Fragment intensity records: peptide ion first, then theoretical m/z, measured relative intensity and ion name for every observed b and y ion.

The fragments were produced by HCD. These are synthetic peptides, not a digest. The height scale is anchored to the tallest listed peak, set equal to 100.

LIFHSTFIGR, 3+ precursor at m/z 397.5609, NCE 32
175.119 30 y1+
227.175 3 b2+
232.140 14 y2+
345.224 17 y3+
409.219 46 y7++
482.754 6 y8++
492.293 26 y4+
511.303 3 b4+
539.296 3 y9++
593.341 28 y5+
680.373 100 y6+
817.432 20 y7+
964.500 2 y8+

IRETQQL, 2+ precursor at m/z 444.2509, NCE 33
132.102 35 y1+
250.645 3 b4++
260.160 7 y2+
270.192 14 b2+
314.674 19 b5++
378.704 4 b6++
388.219 1 y3+
399.235 11 b3+
500.283 50 b4+
628.341 100 b5+
756.400 36 b6+
774.410 5 y6+

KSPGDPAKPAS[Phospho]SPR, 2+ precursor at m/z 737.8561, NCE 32
216.134 12 b2+
272.172 16 y2+
359.204 17 y3+
370.208 7 b4+
485.235 100 b5+
630.293 45 y12++
653.325 8 b7+
694.292 19 y6+
781.420 20 b8+
990.477 39 y9+

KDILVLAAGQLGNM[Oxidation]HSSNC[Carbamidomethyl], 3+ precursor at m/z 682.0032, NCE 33
179.048 100 y1+
244.129 11 b2+
293.091 11 y2+
341.729 5 b6++
357.213 16 b3+
377.247 15 b7++
380.123 1 y3+
412.766 6 b8++
441.276 8 b9++
461.661 1 y8++
467.155 2 y4+
470.297 12 b4+
518.203 3 y9++
569.366 37 b5+
604.214 11 y5+
682.450 31 b6+
751.250 4 y6+
753.487 29 b7+
789.427 3 b15++
824.524 16 b8+
865.293 4 y7+
881.545 8 b9+
922.314 23 y8+
1009.604 16 b10+
1035.398 8 y9+

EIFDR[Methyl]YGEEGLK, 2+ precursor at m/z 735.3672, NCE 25
147.113 64 y1+
243.134 22 b2+
317.218 67 y3+
446.261 64 y4+
483.256 77 y8++
614.304 52 y10++
670.846 58 y11++
965.505 20 y8+
1024.473 61 b8+
1153.516 51 b9+
1210.537 55 b10+
1227.600 16 y10+
1323.622 100 b11+

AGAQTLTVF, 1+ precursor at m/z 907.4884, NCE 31
129.066 22 b2+
166.086 4 y1+
200.103 76 b3+
265.155 15 y2+
328.162 100 b4+
429.209 85 b5+
542.293 46 b6+
643.341 35 b7+
742.409 13 b8+

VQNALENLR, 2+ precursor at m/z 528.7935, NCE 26
175.119 2 y1+
228.134 42 b2+
288.203 2 y2+
342.177 7 b3+
402.246 7 y3+
413.214 6 b4+
479.259 9 y8++
526.298 1 b5+
531.289 17 y4+
644.373 23 y5+
715.410 18 y6+
829.453 100 y7+
957.511 2 y8+

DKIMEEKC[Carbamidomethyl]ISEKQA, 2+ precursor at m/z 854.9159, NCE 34
218.114 32 y2+
244.129 100 b2+
346.208 44 y3+
357.213 76 b3+
488.254 15 b4+
562.283 15 y5+
617.296 11 b5+
733.355 12 y12++
746.363 45 b12++
810.392 36 b13++
835.398 16 y7+
874.434 20 b7+
963.493 15 y8+
1034.464 9 b8+
1092.535 13 y9+
1147.549 15 b9+
1221.578 17 y10+
1234.581 10 b10+
1352.618 18 y11+
1363.623 12 b11+

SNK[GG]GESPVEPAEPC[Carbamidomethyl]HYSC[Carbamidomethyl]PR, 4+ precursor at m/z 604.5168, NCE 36
175.119 5 y1+
202.082 10 b2+
272.172 13 y2+
407.688 10 b7++
410.182 17 y6++
432.202 8 y3+
444.220 12 b3+
458.529 13 y11+++
490.197 16 y7++
501.242 3 b4+
519.234 40 y4+
538.724 94 y8++
603.245 7 y9++
630.284 8 b5+
638.763 13 y10++
682.298 60 y5+
687.290 74 y11++
717.316 27 b6+
751.811 3 y12++
814.369 3 b7+
819.357 44 y6+
913.437 12 b8+
979.387 16 y7+
1076.440 100 y8+
1205.483 9 y9+
1276.520 7 y10+
1373.573 5 y11+

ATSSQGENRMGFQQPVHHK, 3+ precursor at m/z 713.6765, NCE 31
147.113 8 y1+
173.092 31 b2+
284.172 24 y2+
309.180 4 y5++
347.156 3 b4+
421.231 14 y3+
475.215 3 b5+
617.352 50 y5+
739.875 17 y12++
804.397 12 y13++
832.907 100 y14++
873.469 4 y7+
896.937 35 y15++
928.429 3 b17++
940.453 47 y16++
983.969 97 y17++
1034.493 4 y18++
1119.485 4 b11+

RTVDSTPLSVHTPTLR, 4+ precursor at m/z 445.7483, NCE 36
175.119 25 y1+
243.655 7 y4++
258.156 10 b2+
288.203 3 y2+
294.179 3 y5++
357.224 28 b3+
362.709 17 y6++
389.251 3 y3+
412.243 2 y7++
455.759 13 y8++
472.251 100 b4+
486.303 76 y4+
512.301 8 y9++
559.283 44 b5+
560.827 12 y10++
587.351 50 y5+
660.331 13 b6+
724.410 49 y6+
823.478 12 y7+
910.510 33 y8+
1023.595 9 y9+

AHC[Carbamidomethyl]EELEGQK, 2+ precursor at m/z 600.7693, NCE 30
147.113 16 y1+
209.103 96 b2+
332.193 21 y3+
369.134 17 b3+
461.235 5 y4+
498.177 4 b4+
565.251 56 y9++
627.219 10 b5+
703.362 6 y6+
740.303 5 b6+
832.405 15 y7+
869.346 12 b7+
992.435 100 y8+

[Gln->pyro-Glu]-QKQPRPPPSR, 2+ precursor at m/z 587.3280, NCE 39
175.119 52 y1+
240.134 20 b2+
262.151 1 y2+
277.158 7 y5++
311.177 2 b5++
359.204 8 y3+
359.703 8 b6++
368.193 25 b3+
403.735 20 y7++
408.230 10 b7++
456.257 15 y4+
456.756 2 b8++
465.246 3 b4+
467.764 3 y8++
553.309 100 y5+
621.347 42 b5+
718.399 4 b6+
815.452 2 b7+
999.537 16 b9+